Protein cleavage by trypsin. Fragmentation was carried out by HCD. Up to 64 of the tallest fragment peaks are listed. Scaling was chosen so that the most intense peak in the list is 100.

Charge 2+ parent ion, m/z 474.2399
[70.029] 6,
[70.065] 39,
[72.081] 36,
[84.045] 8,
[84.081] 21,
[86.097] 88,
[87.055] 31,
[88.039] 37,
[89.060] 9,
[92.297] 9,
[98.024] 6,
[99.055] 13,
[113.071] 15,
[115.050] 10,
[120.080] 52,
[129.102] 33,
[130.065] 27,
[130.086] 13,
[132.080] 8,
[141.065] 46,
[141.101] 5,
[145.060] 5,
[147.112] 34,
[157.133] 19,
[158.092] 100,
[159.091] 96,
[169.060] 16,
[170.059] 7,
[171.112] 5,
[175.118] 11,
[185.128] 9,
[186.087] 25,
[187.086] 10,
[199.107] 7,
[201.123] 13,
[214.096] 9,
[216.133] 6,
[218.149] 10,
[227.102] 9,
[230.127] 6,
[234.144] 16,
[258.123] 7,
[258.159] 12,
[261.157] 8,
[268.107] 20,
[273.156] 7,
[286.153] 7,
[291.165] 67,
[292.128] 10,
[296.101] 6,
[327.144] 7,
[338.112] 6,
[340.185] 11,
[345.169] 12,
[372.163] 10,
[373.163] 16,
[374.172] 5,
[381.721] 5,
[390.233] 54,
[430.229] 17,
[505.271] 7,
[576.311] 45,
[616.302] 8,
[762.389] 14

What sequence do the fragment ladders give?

The precursor sits at m/z 474.2399 with charge 2+, so the neutral mass is 946.465 Da.

y ions: C-terminus first, starting mass water plus a proton (19.018):
y1 147.112: +128.094 = K
y2 234.144: +87.032 = S
y3 291.165: +57.021 = G
y4 390.233: +99.068 = V
y5 576.311: +186.078 = W
y6 762.389: +186.078 = W
Difference between MH+ and the last y ion: 185.08 = possibly A + N, or G + Q

Stepping through the b ions from the N-terminus, beginning from a proton (1.007):
b2 186.087: +185.080 = possibly A + N, or G + Q
b3 372.163: +186.076 = W

Partial sequence: (185.080 Da)WWVGSK.

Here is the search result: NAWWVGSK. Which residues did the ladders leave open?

- NA: calculated 185.080, observed 185.080
Peptide mass: 946.466 Da (calculated).

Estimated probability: 0.99
Peak labels:
158.092,a2
159.091,imm. W
291.165,y3
390.233,y4
576.311,y5
72.081,imm. V
147.112,y1
129.102,y1-H2O
87.055,a1
186.087,b2
84.081,imm. K-NH3
373.163,int(WW)
234.144,y2
169.060,b2-NH3
762.389,y6
130.086,y1-NH3
258.159,int(WV-CO)
345.169,int(WW-CO)
372.163,b3
286.153,int(WV)
273.156,y3-H2O
258.123,int(AW)
216.133,y2-H2O
230.127,int(AW-CO)
145.060,int(GS)